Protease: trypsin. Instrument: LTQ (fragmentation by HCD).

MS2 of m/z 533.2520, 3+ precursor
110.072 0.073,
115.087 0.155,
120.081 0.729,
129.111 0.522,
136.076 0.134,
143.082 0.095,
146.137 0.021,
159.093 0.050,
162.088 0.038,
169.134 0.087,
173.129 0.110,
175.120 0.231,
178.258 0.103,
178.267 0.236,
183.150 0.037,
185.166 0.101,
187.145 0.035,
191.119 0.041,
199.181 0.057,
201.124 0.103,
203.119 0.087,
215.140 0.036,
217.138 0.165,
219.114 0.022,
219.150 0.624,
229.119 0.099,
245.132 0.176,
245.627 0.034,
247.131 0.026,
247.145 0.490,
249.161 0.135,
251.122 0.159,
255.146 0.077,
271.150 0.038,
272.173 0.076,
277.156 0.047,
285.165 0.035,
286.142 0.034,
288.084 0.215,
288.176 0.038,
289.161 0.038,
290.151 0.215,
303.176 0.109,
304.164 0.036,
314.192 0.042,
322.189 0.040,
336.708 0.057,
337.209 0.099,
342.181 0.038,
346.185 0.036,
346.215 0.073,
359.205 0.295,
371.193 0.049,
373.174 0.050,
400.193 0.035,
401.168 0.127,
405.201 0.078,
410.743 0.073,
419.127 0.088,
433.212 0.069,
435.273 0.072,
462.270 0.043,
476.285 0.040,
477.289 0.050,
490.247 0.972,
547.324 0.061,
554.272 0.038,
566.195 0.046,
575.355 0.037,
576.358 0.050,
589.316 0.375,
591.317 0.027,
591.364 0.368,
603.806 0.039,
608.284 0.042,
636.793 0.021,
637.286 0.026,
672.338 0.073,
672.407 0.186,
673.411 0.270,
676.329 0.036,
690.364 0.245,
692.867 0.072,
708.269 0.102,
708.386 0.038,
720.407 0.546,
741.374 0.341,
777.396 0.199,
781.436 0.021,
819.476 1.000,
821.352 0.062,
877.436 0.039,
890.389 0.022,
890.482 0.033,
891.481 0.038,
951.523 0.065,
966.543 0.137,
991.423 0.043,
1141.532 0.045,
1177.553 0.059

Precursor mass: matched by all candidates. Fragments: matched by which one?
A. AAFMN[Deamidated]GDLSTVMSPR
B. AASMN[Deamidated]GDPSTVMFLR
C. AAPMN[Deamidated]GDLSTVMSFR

Chosen: A (AAFMN[Deamidated]GDLSTVMSPR).

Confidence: 95%
Annotated peaks: 175.120 = y1, 272.173 = y2, 359.205 = y3, 490.247 = y4, 245.627 = y4 2+, 589.316 = y5, 690.364 = y6, 777.396 = y7, 890.482 = y8, 1177.553 = y11, 143.082 = b2, 290.151 = b3, 708.269 = b7, 821.352 = b8, 255.146 = y2-NH3, 342.181 = y3-NH3, 991.423 = b10-H2O, 115.087 = a2, 286.142 = internal-GDL, 288.084 = internal-N[Deamidated]GD, 373.174 = internal-GDLS, 401.168 = internal-N[Deamidated]GDL, 419.127 = internal-MN[Deamidated]GD, 120.081 = Imm-F